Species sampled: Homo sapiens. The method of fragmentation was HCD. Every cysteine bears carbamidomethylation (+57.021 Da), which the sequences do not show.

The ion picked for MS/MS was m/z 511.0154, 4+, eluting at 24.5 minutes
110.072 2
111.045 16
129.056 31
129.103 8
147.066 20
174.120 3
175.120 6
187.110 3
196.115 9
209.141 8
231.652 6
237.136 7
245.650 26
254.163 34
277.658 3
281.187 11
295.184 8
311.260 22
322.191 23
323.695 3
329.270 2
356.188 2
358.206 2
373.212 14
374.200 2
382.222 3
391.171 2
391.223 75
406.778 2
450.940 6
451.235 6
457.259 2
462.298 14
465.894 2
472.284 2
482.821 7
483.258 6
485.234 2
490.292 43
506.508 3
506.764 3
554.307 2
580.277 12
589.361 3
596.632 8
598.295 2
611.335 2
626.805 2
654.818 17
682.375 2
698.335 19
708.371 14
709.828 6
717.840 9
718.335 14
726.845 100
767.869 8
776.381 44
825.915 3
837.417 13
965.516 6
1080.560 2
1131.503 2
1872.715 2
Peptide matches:
1. RPHVVGSGGNDKEKEEFR, probability 99%
Modified residues: none | Elemental formula: C86H137N29O29 | Precursor mass error: +9.2 ppm | Share of listed intensity explained: 76% | Source protein: Serine/threonine-protein kinase MARK2 (MARK2, Q7KZI7) | Protein's organism: Homo sapiens | Measured neutral mass: 2040.032 Da | Residues the ladder does not order: R1-P2, G8-D11
Assigned peaks: y1 +R at 175.12, y2 +F at 322.19, y3 +E at 451.24, y4 +E at 580.28, y5 +K at 708.37, y6 +E at 837.42, y7 +K at 965.52, y7++ at 483.26, y11++ at 654.82, y12++ +S at 698.34, y12+++ at 465.89, y13++ +G at 726.85, y14++ +V at 776.38, y15++ +V at 825.92, y16+++ +H at 596.63, b2 +RP at 254.16, b3 +H at 391.22, b3++ at 196.12, b4 +V at 490.29, b4++ at 245.65, b5 +V at 589.36, b5++ at 295.18, b6++ +G at 323.70, y13-H2O++ at 717.84, y13-NH3++ at 718.34, y14-NH3++ at 767.87, b2-NH3 at 237.14, b3-H2O at 373.21, b3-NH3 at 374.20, b3-H2O++ at 187.11, b4-H2O at 472.28, b7-H2O++ at 358.21, a4 at 462.30, p-H2O++++ at 506.51, imm H at 110.07, p-H2O++++ isotope at 506.76